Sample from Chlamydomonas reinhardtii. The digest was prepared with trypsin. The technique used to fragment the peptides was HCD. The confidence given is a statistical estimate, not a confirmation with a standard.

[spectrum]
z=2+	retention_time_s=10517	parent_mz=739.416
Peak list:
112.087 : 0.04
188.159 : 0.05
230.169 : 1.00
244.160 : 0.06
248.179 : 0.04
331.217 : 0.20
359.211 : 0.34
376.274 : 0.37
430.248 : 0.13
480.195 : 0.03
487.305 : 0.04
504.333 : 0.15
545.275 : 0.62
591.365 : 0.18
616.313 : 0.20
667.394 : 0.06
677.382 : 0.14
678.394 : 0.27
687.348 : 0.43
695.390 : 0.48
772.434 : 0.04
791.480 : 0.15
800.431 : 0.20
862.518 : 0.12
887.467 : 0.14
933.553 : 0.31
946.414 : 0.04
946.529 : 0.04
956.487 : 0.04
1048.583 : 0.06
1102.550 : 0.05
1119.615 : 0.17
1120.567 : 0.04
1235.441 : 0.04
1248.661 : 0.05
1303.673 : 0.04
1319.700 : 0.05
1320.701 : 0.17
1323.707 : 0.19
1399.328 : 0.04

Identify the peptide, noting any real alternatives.
[+229.1629]-EADAAISSQK[+229.1629]
Confidence in the match: 0.99

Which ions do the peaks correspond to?
cleaved tag (230.169), b3 (545.275), b5 (687.348), y1 (376.274), b1 (359.211), y7 (933.553), y4 (678.394), b4 (616.313), b6 (800.431), a1 (331.217), y3 (591.365), y9 (1119.615), y5 (791.480), y2 (504.333), b7 (887.467), b2 (430.248), y6 (862.518), y8 (1048.583), b9 (1102.550), b8-H2O (956.487), a6 (772.434), y2-NH3 (487.305)

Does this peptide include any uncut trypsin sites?
No missed cleavages.

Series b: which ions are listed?
b1, b2, b3, b4, b5, b6, b7 and b9.

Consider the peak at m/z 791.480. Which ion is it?
The identity of the m/z 791.480 peak is y5: the last 5 residues (ISSQK), charge 1+.